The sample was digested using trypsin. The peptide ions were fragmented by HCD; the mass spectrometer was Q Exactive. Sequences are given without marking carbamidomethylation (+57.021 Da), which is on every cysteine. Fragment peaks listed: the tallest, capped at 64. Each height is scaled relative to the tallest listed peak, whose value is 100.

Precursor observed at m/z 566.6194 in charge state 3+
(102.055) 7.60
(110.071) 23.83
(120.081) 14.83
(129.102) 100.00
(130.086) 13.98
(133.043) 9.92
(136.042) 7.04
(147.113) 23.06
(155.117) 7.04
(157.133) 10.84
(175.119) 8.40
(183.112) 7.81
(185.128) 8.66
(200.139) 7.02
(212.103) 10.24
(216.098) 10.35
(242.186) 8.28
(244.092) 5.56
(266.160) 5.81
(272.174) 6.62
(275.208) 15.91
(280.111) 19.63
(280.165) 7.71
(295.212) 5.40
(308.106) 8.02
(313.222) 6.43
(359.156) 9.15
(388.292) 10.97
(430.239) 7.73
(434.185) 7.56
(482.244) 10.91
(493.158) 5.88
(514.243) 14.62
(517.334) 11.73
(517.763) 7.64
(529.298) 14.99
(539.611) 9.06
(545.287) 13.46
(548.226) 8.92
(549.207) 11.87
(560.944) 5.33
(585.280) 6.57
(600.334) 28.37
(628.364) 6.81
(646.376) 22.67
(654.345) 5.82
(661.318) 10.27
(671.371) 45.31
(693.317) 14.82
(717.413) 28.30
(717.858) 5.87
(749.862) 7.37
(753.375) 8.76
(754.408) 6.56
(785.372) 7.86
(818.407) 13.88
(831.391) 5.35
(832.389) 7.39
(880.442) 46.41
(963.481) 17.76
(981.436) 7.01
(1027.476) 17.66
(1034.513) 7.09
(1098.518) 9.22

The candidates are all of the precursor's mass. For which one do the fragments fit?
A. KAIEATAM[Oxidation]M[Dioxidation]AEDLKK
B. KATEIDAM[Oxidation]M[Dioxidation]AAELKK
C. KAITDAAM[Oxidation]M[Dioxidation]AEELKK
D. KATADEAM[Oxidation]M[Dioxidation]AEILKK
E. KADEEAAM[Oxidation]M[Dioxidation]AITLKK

Best fit: C
Matched b and y ions by option: 8 for A, 7 for B, 21 for C, 6 for D and 6 for E.

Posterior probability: 90%
Explained peaks:
imm E: 102.055
y1-H2O: 129.102
y1-NH3: 130.086
y1: 147.113
AI-CO internal: 157.133
b2-NH3: 183.112
AI internal: 185.128
b2: 200.139
LK internal: 242.186
y2: 275.208
b3-H2O: 295.212
b3: 313.222
TDAA internal: 359.156
y3: 388.292
y8-CH4SO++: 482.244
M[Dioxidation]AEE internal: 493.158
y8++: 514.243
y4: 517.334
b5: 529.298
precursor-CH4SO+++: 545.287
precursor-NH3+++: 560.944
y10++: 585.280
b6: 600.334
y5-H2O: 628.364
y5: 646.376
b7-NH3: 654.345
y12-CH4SO++: 661.318
b7: 671.371
y12++: 693.317
y6: 717.413
y13-CH4SO++: 717.858
y13++: 749.862
y14-CH4SO++: 753.375
b8-CH4SO: 754.408
y14++: 785.372
b8: 818.407
y7: 880.442
y8-CH4SO: 963.481
b9: 981.436
y8: 1027.476
y9-CH4SO: 1034.513
y9: 1098.518